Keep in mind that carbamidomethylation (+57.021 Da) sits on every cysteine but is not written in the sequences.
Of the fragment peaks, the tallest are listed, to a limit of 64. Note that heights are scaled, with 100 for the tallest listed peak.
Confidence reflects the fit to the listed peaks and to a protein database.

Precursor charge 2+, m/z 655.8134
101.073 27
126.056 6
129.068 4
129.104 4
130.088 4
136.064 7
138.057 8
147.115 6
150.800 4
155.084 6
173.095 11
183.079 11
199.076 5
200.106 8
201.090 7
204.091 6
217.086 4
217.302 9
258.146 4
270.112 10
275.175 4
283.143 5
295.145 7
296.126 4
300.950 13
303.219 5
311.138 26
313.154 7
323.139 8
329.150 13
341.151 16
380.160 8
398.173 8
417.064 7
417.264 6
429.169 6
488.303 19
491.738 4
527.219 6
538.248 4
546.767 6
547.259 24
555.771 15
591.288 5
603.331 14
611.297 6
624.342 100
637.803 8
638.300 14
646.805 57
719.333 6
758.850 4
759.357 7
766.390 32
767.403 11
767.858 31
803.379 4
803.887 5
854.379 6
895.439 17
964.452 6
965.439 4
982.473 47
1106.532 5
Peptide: EAQSEYDANRK
Posterior probability: 0.99
Modifications: none; Formula: C53H83N17O22; Theoretical neutral mass: 1309.5899 Da; Share of listed intensity explained: 53%; Cleavages seen: 10 of 10; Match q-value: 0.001
Assigned peaks: 646.805 [precursor-H2O^2], 982.473 [y8], 766.390 [y6], 101.073 [Q immonium], 311.138 [b3-H2O], 547.259 [y9-NH3^2], 488.303 [y4], 895.439 [y7], 555.771 [y9^2], 603.331 [y5], 329.150 [b3], 173.095 [a2], 183.079 [b2-H2O], 200.106 [int(AQ)], 398.173 [b4-H2O], 201.090 [b2], 147.115 [y1], 546.767 [y9-H2O^2], 417.264 [y3], 527.219 [b5-H2O], 964.452 [y8-H2O], 591.288 [y10^2], 199.076 [int(SE-H2O)], 303.219 [y2], 491.738 [y8^2], 965.439 [y8-NH3], 130.088 [y1-NH3], 217.086 [int(SE)], 129.104 [y1-H2O]

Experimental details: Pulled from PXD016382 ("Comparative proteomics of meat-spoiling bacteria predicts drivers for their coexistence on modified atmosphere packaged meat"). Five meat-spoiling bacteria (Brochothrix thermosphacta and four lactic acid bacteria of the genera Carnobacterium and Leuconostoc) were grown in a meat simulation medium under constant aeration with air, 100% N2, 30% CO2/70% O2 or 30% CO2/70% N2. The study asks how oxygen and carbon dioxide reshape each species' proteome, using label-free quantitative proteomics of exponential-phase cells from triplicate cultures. Recorded for this sample: material: bacterial cells; medium: meat simulation medium; time: exponential growth phase. Digestion was done with trypsin. Data were collected with HCD fragmentation on Q Exactive HF-X.